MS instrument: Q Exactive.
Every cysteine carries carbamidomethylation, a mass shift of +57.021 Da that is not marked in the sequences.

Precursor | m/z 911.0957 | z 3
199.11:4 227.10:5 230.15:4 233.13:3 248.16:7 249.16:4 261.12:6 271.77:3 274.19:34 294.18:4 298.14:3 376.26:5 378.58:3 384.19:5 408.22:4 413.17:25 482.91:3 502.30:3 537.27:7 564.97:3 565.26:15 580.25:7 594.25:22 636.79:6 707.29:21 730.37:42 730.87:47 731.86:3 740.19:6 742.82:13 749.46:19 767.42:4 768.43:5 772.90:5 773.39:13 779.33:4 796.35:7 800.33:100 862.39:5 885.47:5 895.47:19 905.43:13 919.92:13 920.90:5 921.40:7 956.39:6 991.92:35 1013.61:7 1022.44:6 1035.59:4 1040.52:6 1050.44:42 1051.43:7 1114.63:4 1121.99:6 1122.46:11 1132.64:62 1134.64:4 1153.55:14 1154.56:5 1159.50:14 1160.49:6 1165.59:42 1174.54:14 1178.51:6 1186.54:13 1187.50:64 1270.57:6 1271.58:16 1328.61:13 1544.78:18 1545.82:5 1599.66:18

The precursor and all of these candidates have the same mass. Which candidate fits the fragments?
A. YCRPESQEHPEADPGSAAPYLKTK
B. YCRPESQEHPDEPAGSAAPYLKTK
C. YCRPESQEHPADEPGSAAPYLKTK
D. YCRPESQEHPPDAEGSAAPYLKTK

A

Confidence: confident, 99%
Peak annotations:
- 199.11: int PE-CO
- 227.10: int PE
- 230.15: y2-H2O
- 233.13: int PY-CO
- 248.16: y2
- 261.12: int PY
- 298.14: int PEA
- 376.26: y3
- 384.19: int PGSAA
- 413.17: int PEAD
- 502.30: int PYLK
- 594.25: b9++
- 707.29: b11++
- 742.82: b12++
- 749.46: y6
- 772.90: y15++
- 800.33: b13++
- 905.43: prec-NH3+++
- 920.90: b16++
- 921.40: b7
- 956.39: b17++
- 991.92: b18++
- 1022.44: a8
- 1035.59: y10
- 1050.44: b8
- 1051.43: b8 isotope
- 1114.63: y11-H2O
- 1121.99: b20++
- 1132.64: y11
- 1159.50: a9
- 1160.49: a9 isotope
- 1178.51: b21++
- 1187.50: b9
- 1544.78: y15
- 1599.66: b13